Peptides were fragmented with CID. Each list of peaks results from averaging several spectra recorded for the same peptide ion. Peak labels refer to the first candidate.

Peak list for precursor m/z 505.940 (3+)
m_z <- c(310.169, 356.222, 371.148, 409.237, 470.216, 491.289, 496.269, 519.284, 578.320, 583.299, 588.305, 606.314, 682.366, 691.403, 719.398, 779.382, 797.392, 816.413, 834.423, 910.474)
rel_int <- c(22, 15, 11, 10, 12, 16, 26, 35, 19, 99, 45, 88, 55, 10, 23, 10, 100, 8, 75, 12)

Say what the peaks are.
310.169  y2
409.237  y3
496.269  y4
583.299  y5
682.366  y6
797.392  y7
910.474  y8
356.222  b4
519.284  b5
606.314  b6
719.398  b7
834.423  b8
779.382  y7-H2O
588.305  b6-H2O
816.413  b8-H2O
491.289  a5
578.320  a6
691.403  a7

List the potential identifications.
KGGLYSLDVSSVYK
Confidence in the match: very high, 99%